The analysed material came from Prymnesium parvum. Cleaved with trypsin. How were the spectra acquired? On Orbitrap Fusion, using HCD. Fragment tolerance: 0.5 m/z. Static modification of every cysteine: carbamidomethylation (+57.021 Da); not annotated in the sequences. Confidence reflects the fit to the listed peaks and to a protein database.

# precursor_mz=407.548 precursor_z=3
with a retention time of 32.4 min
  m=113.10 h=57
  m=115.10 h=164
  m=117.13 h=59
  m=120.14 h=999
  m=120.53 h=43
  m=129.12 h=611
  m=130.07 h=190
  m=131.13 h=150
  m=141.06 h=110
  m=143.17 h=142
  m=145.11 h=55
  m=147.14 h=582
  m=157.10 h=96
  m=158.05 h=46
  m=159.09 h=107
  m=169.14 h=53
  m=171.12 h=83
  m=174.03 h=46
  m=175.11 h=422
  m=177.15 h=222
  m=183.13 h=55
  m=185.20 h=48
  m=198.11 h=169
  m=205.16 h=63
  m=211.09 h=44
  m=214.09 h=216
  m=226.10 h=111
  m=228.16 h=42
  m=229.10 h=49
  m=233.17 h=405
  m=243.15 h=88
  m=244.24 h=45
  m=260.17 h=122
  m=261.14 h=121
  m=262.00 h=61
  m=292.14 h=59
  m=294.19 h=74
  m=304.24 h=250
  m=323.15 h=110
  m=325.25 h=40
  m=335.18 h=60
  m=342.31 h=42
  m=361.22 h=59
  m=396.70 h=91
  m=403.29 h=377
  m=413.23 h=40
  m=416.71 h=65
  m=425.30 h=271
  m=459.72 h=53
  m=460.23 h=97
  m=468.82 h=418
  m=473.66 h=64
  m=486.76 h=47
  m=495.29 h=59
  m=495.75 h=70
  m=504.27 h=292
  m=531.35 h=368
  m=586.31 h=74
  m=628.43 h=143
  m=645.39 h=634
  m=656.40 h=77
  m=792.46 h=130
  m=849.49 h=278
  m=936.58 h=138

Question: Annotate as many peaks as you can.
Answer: {"y1": 175.11, "y2": 304.24, "y3": 403.29, "y4": 531.35, "y5": 645.39, "y5^2": 323.15, "y6": 792.46, "y6^2": 396.70, "y7": 849.49, "y7^2": 425.30, "y8": 936.58, "y8^2": 468.82, "y9^2": 504.27, "b2": 115.10, "b3": 214.09, "b4^2": 143.17, "y1-18": 157.10, "y5-17": 628.43, "y9-18^2": 495.29, "y8-17^2 or y8-18^2": 460.23, "immonium F": 120.14}

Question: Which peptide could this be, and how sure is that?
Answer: GGVASGFNKVER
Confidence: 0.99